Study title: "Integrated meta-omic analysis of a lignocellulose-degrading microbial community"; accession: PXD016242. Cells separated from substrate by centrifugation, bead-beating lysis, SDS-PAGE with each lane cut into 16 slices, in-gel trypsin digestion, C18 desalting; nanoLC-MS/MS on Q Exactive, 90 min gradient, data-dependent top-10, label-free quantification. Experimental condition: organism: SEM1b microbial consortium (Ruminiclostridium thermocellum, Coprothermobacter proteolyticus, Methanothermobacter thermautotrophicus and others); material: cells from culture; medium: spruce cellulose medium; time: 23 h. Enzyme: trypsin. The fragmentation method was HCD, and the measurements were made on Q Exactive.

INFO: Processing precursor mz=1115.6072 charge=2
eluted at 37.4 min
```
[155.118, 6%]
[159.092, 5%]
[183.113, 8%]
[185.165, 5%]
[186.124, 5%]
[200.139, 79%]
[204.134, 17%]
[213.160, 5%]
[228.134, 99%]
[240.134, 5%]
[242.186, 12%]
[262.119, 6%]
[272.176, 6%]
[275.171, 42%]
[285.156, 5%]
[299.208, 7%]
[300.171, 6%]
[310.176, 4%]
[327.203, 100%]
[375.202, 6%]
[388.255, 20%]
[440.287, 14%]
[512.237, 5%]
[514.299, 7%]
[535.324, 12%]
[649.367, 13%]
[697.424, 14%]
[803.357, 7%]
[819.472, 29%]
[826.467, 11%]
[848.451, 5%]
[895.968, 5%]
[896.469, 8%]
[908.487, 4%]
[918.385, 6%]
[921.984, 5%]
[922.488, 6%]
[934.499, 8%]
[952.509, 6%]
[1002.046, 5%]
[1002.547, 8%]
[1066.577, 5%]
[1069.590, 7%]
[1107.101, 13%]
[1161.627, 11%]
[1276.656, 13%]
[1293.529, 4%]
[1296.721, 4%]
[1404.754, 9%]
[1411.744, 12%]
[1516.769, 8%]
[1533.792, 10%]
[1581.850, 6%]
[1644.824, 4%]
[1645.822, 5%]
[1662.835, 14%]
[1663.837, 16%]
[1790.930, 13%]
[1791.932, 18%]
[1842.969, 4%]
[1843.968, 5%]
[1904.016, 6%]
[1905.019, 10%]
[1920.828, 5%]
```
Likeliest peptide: NIVIKEEKDNLDGLNFIAGK (confidence 0.99)
PTMs: none
Intensity explained: 90%
Backbone bonds with an ion: 15 of 19
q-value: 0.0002
Taxon: Acetivibrio thermocellus
Assigned peaks:
- 327.203: b3
- 228.134: b2
- 200.139: a2
- 275.171: y3
- 819.472: y8
- 388.255: y4
- 1791.932: y16 13C
- 204.134: y2
- 1663.837: y15 13C
- 1662.835: y15
- 440.287: b4
- 697.424: b6
- 1790.930: y16
- 649.367: y6
- 1107.101: p-NH3++
- 1276.656: y12
- 1411.744: b12
- 242.186: IK internal
- 535.324: y5
- 1161.627: y11
- 826.467: b7
- 1533.792: y14
- 1905.019: y17 13C
- 1404.754: y13
- 896.469: y16++ 13C
- 1516.769: y14-NH3
- 934.499: y9
- 1002.547: y18++ 13C
- 1069.590: b9
- 299.208: a3
- 952.509: y17++
- 1904.016: y17
- 922.488: b16++ 13C
- 375.202: LNF internal
- 262.119: NF internal
- 1581.850: b14
- 1843.968: b16 13C
- 1645.822: y15-NH3
- 895.968: y16++
- 185.165: IV-CO internal
- 186.124: y2-H2O
- 213.160: IV internal
- 285.156: GLN internal
- 1002.046: y18++
- 848.451: b15++
- 921.984: b16++
- 310.176: b3-NH3
- 1644.824: y15-H2O
- 1296.721: b11
- 1842.969: b16